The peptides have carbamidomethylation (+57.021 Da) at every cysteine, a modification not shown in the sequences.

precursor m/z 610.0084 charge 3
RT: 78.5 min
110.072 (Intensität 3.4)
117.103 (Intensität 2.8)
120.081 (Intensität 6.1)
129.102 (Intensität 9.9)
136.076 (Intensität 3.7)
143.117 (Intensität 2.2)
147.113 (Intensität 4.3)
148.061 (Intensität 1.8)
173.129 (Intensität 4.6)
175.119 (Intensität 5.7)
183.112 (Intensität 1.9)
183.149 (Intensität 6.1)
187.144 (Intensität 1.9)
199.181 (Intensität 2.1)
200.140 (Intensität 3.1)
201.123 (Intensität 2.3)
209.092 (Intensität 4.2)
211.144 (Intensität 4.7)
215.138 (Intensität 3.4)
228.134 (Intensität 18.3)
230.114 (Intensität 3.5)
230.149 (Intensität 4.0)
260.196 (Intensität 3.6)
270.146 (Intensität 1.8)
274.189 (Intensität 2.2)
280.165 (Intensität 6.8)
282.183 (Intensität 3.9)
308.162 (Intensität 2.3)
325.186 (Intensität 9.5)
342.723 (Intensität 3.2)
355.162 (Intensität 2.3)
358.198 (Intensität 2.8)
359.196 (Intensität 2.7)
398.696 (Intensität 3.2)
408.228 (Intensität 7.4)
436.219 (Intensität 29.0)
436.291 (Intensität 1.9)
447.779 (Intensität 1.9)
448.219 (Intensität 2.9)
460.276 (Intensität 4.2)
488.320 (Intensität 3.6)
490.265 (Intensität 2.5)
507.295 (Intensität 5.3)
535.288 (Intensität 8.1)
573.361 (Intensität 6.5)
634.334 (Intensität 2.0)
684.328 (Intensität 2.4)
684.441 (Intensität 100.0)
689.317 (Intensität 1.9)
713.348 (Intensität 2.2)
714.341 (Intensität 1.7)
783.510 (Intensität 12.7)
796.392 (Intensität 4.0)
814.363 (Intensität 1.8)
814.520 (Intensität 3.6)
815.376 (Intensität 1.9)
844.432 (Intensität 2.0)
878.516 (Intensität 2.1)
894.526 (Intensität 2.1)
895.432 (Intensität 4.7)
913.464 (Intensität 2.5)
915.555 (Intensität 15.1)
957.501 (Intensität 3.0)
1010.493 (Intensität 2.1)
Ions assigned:
y1 +K: 147.113
y2 +L: 260.196
y4 +AE: 460.276
y5 +L: 573.361
y8 +TQI: 915.555
b2 +TK: 230.149
b3 +E: 359.196
b6 +PEQ: 713.348
b8 +TV: 913.464
y1-H2O: 129.102
b7-H2O: 796.392
b7-H2O^2: 398.696
Top hit: TKEPEQTVTQILAELK, probability 0.90
PTMs: none | Elemental formula: C80H138N20O28 | Calculated monoisotopic mass: 1826.9989 Da | Bond coverage: 8 of 15 | Species: Mus musculus | Order taken from the database: T1-K2, P4-Q6, T7-V8, T9-I11, A13-E14

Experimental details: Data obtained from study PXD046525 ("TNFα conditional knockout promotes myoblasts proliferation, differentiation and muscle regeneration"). The analysed material came from Mus musculus. Conditions of this sample: material: primary myoblasts; genotype: floxed control (Tnf flox); time: 2 days differentiation; extract: nuclear protein fraction. Proteins were subjected to digestion with trypsin. How were the spectra acquired? On Orbitrap Exploris 480, using HCD.